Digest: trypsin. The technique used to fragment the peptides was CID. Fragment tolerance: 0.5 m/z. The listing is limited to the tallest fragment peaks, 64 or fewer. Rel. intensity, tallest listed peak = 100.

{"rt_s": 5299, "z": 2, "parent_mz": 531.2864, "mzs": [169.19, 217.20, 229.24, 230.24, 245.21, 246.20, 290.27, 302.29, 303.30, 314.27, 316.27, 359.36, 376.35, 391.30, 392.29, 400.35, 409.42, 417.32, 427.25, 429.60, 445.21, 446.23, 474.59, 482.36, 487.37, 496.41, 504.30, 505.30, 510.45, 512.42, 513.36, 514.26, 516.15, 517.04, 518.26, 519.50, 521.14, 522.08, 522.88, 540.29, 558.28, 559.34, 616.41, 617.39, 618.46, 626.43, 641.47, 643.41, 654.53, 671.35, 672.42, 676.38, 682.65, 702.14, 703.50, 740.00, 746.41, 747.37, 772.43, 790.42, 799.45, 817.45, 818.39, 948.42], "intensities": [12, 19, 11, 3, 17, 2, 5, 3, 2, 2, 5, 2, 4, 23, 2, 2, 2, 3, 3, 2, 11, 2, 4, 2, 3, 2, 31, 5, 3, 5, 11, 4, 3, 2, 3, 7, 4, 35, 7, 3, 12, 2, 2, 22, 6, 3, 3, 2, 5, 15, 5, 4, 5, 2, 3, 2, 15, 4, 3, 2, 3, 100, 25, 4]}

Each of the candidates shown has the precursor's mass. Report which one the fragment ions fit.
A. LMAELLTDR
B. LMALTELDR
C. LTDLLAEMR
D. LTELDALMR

The answer is A. Number of matched b and y ions: 15 for A, 10 for B, 2 for C and 6 for D.

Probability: 0.99
Fragment annotation: a2 = 217.20, b2 = 245.21, y2 = 290.27, b3 = 316.27, y3 = 391.30, y3 iso1 = 392.29, b4-H2O = 427.25, b4 = 445.21, b4 iso1 = 446.23, y4-NH3 = 487.37, y4 = 504.30, y4 iso1 = 505.30, prec-H2O(2+) = 522.08, b5-H2O = 540.29, b5 = 558.28, b5 iso1 = 559.34, y5 = 617.39, y5 iso1 = 618.46, a6 = 643.41, b6 = 671.35, b6 iso1 = 672.42, y6 = 746.41, y6 iso1 = 747.37, b7 = 772.43, y7-H2O = 799.45, y7 = 817.45, y7 iso1 = 818.39, y8 = 948.42